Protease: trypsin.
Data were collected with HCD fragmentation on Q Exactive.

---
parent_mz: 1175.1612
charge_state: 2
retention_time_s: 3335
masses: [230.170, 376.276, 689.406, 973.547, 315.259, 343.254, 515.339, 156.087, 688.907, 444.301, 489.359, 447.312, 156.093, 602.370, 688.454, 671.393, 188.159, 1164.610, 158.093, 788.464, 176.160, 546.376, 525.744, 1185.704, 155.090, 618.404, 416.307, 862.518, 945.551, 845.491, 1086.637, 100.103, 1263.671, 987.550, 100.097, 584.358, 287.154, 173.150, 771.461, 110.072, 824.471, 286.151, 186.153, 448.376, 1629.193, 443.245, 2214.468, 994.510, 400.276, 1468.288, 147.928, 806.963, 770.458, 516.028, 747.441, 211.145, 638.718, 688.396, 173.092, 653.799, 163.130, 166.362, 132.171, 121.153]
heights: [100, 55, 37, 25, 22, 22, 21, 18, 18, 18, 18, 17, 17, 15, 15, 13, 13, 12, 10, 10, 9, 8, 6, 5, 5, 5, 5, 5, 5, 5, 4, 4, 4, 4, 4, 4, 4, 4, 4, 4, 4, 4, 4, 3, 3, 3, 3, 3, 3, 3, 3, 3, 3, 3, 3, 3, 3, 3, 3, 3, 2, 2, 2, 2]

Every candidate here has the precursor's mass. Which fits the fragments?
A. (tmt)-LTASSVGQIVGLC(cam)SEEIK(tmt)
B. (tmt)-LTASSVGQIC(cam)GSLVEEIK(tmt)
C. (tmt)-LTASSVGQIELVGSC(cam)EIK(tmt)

Select A ((tmt)-LTASSVGQIVGLC(cam)SEEIK(tmt)). Matched b and y ions per candidate: 17 for A, 14 for B and 13 for C.

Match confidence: very high, 99%
Fragment ions:
173.092 → int. TA
230.170 → cleaved tag
315.259 → a1
343.254 → b1
376.276 → y1
416.307 → a2
444.301 → b2
489.359 → y2
515.339 → b3
584.358 → b4-H2O
602.370 → b4
618.404 → y3
671.393 → b5-H2O
689.406 → b5
747.441 → y4
770.458 → b6-H2O
788.464 → b6
845.491 → b7
945.551 → a8
973.547 → b8
994.510 → y6
1086.637 → b9
1164.610 → y8
1185.704 → b10
1263.671 → y9